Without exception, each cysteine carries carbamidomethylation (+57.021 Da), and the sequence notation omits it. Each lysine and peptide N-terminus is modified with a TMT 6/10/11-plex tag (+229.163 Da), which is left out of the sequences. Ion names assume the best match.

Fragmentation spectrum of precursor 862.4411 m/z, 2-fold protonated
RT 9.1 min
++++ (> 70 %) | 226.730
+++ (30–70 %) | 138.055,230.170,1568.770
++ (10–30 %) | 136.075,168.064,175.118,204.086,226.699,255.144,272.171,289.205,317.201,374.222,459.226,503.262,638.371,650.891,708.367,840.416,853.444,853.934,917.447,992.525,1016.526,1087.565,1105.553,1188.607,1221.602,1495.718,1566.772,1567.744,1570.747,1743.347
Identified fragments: 136.08 = immonium Y; 175.12 = y1; 230.17 = cleaved tag; 255.14 = y2-NH3; 272.17 = y2; 289.21 = a1; 317.20 = b1; 374.22 = b2; 503.26 = b3; 708.37 = y6; 853.44 = precursor-H2O²⁺; 853.93 = precursor-NH3²⁺; 917.45 = b7; 992.53 = y9; 1016.53 = b8; 1087.57 = b9; 1188.61 = b10; 1221.60 = y11
Candidates:
#1 SGETQQGVATYTPR 99%
Mods: only the fixed ones
Elemental formula: C70[13C]4H119N20[15N]O26
Calculated monoisotopic mass: 1722.8740 Da
Error: -3.7 ppm
Share of listed intensity explained: 44%
Backbone bonds with an ion: 10 of 13
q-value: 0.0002
Neutral mass: 1722.868 Da
Order not fixed by the main ion series: T4-Q5, Q6-G7, Y11-T12

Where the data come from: The sample was sourced from Arabidopsis thaliana. The sample: material: whole seedlings. Proteins were cut into peptides with trypsin. Instrument: Q Exactive (fragmentation by HCD).